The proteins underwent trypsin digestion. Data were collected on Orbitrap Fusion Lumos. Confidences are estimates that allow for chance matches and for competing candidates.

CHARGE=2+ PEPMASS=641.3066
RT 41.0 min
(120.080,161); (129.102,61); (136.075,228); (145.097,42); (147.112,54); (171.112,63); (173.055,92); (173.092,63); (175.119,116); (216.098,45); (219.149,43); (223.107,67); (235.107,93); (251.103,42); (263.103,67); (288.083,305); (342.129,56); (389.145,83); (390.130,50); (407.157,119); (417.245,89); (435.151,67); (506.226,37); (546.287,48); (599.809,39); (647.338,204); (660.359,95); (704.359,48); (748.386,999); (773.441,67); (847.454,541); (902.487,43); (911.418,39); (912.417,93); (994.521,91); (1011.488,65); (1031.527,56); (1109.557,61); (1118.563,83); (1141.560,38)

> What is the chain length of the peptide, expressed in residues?
11 residues long.

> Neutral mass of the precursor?
1280.599 Da, found by subtracting 1.00728 from the m/z and multiplying the difference by 2.

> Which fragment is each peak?
847.454 = y7; 288.083 = b3; 120.080 = imm(F); 407.157 = a4; 175.119 = y1; 173.055 = b2; 994.521 = y8; 417.245 = y3; 435.151 = b4; 1109.557 = y9; 546.287 = y4

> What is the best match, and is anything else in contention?
GDDFITSEIER (confidence 0.98)

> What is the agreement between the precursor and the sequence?
The error is +7.9 ppm relative to the theoretical m/z of 641.3015.

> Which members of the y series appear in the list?
y1, y3, y4, y7, y8 and y9.